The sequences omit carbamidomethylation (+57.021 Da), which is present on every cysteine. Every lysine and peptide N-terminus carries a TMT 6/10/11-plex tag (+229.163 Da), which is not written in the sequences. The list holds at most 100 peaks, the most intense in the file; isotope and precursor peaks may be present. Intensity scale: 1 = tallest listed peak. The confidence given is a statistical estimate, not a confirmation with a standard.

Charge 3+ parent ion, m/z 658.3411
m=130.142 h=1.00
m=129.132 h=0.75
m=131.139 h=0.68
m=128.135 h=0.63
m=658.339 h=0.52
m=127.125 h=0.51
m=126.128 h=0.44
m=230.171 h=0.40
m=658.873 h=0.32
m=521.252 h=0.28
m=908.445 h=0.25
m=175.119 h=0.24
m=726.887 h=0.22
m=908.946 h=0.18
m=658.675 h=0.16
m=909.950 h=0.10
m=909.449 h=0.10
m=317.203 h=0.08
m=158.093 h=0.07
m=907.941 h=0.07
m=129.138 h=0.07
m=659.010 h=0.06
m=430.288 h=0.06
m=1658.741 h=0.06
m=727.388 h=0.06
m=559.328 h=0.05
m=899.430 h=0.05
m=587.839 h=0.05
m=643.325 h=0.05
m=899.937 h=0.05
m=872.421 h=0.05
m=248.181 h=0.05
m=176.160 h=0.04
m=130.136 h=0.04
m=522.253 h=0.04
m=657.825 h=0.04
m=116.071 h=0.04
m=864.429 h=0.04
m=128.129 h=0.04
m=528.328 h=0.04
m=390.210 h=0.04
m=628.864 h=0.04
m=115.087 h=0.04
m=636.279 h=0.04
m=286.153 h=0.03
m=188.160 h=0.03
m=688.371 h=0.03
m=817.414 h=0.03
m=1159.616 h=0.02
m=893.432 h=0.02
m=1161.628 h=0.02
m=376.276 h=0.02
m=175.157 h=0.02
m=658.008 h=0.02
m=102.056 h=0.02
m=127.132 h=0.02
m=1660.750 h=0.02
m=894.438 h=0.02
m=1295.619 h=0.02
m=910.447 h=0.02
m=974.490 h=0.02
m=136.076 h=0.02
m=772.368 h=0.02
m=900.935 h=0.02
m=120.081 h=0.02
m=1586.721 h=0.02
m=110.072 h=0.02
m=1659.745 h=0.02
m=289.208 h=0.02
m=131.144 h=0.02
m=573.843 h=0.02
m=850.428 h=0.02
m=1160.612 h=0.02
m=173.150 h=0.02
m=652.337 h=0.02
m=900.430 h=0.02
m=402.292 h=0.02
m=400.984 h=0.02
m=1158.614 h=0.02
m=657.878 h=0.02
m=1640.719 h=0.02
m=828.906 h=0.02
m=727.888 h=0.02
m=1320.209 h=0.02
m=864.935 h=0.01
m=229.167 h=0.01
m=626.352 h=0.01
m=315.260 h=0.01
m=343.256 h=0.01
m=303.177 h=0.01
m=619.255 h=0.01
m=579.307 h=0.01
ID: SLEEEKYDMSGAR
Chance of being right: 0.99
Modified residues: only the fixed ones
Chemical formula: C78[13C]8H139N19[15N]2O29S
Precursor mass error: +1.9 ppm
Intensity explained: 76%
Bond coverage: 12 of 12
Observed mass: 1972.001 Da
Ion assignments: reporter ion 130.142, reporter ion 129.132, reporter ion 131.139, reporter ion 128.135, precursor^3+ 658.339, reporter ion 127.125, reporter ion 126.128, cleaved tag 230.171, y5 521.252, y1 175.119, b8^2+ 726.887, precursor^3+ isotope 658.675, b1 317.203, y1-NH3 158.093, reporter ion 129.138, precursor^3+ 2nd isotope 659.010, b2 430.288, b8^2+ isotope 727.388, b3 559.328, b6^2+ 587.839, y9^2+ 643.325, reporter ion 130.136, y5 isotope 522.253, b11^2+ 864.429, reporter ion 128.129, y4 390.210, y6 636.279, y3-NH3 286.153, b4 688.371, b5 817.414, immonium E 102.056, reporter ion 127.132, immonium Y 136.076, y11^2+ 772.368, a1 289.208, reporter ion 131.144, precursor-H2O^3+ 652.337, a2 402.292, y12^2+ 828.906, b8^2+ 2nd isotope 727.888, b11^2+ isotope 864.935, y3 303.177, y6-NH3 619.255

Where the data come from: Proteins were subjected to digestion with trypsin. The mass spectrometer used for acquisition was Q Exactive HF.